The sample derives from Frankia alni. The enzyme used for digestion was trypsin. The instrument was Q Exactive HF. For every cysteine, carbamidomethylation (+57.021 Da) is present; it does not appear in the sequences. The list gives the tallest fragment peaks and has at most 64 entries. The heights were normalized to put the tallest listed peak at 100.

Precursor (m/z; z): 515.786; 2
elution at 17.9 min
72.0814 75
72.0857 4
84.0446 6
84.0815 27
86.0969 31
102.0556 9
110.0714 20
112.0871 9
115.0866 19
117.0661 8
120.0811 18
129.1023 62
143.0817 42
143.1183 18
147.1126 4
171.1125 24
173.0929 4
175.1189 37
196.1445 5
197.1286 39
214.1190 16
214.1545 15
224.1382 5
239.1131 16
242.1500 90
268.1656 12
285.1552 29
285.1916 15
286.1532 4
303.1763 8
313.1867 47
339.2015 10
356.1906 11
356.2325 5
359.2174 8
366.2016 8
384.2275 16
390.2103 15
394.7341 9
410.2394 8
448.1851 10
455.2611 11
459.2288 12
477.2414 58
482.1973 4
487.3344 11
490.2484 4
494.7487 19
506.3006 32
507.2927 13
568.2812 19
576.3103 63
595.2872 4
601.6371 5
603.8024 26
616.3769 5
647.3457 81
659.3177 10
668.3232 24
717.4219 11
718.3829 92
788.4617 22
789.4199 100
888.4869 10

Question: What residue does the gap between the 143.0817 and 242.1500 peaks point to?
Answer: The gap equals 99.0683 and corresponds to valine (V), which has a residue mass of 99.0684.

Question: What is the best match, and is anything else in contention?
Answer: {"AAVAAAVSSGAR": "99%"}

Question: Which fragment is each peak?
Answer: 789.42 y9; 718.38 y8; 242.15 b3; 647.35 y7; 72.08 Imm-V; 576.31 y6; 477.24 y5; 313.19 b4; 143.08 b2; 175.12 y1; 171.11 internal AV; 115.09 a2; 143.12 internal AV-CO; 214.12 internal AAA; 384.23 b5; 390.21 y4; 214.15 a3; 285.19 a4; 459.23 y5-H2O; 455.26 b6; 888.49 y10; 112.09 Imm-R-NH3; 303.18 y3; 224.14 b3-H2O; 286.15 y3-NH3

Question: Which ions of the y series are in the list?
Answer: y1, y3, y4, y5, y6, y7, y8, y9 and y10.

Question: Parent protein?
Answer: Cytidine deaminase (Cytidine aminohydrolase) (CDA) (FRAAL2012, Q0RP72), residues 77 to 88.